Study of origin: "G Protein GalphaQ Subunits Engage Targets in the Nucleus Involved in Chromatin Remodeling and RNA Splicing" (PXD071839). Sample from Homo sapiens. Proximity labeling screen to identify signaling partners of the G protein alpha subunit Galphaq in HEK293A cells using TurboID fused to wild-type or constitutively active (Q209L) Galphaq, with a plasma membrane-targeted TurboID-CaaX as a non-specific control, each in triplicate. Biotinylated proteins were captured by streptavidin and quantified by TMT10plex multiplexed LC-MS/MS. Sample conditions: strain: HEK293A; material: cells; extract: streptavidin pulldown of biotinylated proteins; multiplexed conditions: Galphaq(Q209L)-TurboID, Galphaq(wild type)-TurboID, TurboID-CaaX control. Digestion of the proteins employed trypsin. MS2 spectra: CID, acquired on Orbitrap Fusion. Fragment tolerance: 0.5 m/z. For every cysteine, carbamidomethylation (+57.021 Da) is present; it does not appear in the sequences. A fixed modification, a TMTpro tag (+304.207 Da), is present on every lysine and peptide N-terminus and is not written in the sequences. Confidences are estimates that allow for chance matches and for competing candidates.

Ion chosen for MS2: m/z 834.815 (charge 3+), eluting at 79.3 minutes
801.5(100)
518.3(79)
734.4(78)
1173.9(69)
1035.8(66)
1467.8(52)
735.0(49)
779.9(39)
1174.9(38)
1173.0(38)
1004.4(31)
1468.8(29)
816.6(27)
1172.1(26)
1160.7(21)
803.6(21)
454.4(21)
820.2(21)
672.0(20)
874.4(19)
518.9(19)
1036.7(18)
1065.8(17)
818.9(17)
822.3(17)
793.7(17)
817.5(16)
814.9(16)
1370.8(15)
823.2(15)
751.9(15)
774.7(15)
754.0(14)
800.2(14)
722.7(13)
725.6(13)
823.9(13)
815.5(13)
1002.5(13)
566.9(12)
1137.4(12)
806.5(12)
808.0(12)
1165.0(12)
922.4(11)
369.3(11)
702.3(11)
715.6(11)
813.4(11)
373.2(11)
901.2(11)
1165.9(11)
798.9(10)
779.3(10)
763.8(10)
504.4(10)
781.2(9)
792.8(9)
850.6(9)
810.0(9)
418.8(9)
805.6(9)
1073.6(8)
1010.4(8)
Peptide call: KVAQPPLSAQATGSGQPTR
Match probability: 99%
Theoretical neutral mass: 2501.4211 Da | Share of listed intensity explained: 40% | Bond coverage: 12 of 18 | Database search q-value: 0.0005 | Residues the ladder does not order: V2-A3, P6-L7, G13-Q16, P17-T18
Interpreted peaks: 518.3 is b4++; 734.4 is y15++; 1035.8 is b4; 1467.8 is y15; 1468.8 is y15 isotope; 1160.7 is y12; 803.6 is y8; 454.4 is b3++; 672.0 is b7++; 874.4 is y9; 1036.7 is b4 isotope; 1065.8 is b16++; 1370.8 is y14; 1002.5 is y10; 566.9 is b5++; 1165.0 is b18++; 369.3 is b1++; 702.3 is y7; 715.6 is b8++; 901.2 is b12++; 850.6 is b11++; 1073.6 is y11